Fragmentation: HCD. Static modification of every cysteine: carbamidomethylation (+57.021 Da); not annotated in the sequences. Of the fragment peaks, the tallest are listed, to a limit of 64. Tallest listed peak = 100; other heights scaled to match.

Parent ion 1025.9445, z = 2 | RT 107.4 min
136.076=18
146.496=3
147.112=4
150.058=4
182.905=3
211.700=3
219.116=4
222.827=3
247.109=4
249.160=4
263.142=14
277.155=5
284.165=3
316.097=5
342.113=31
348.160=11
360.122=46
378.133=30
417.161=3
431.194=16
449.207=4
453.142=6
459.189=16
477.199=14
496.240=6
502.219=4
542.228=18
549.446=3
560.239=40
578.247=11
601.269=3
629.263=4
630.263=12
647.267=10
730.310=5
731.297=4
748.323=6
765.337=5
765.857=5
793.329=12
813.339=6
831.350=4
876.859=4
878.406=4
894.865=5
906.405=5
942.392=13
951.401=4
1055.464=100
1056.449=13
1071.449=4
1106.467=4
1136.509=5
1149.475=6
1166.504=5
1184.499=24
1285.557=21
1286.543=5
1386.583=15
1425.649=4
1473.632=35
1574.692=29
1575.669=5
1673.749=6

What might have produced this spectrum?
ETM[Oxidation]VTSTTEPSRCEYLM
Estimated probability: 99%
Other possibilities: none

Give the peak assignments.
[(150.058, "y1 +M"), (263.142, "y2 +L"), (1055.464, "y8"), (1184.499, "y9 +E"), (1285.557, "y10 +T"), (1386.583, "y11 +T"), (1473.632, "y12 +S"), (1574.692, "y13 +T"), (1673.749, "y14 +V"), (378.133, "b3 +ETM[Oxidation]"), (477.199, "b4 +V"), (578.247, "b5 +T"), (813.339, "b14 2+"), (894.865, "b15 2+ +Y"), (951.401, "b16 2+ +L"), (1166.504, "y9-H2O"), (360.122, "b3-H2O"), (459.189, "b4-H2O"), (560.239, "b5-H2O"), (647.267, "b6-H2O"), (748.323, "b7-H2O"), (449.207, "a4"), (219.116, "M[Oxidation]V-CO internal"), (247.109, "M[Oxidation]V internal"), (249.160, "YL-CO internal"), (277.155, "YL internal"), (348.160, "TM[Oxidation]V internal"), (453.142, "CEY internal"), (630.263, "PSRCE internal"), (793.329, "PSRCEY internal"), (136.076, "immonium Y")]

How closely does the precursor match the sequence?
Computed m/z 1025.9419, giving +2.5 ppm error.

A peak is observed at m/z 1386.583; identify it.
The peak at m/z 1386.583 is the ion y11, which here means the last 11 residues (TTEPSRCEYLM), charge 1+.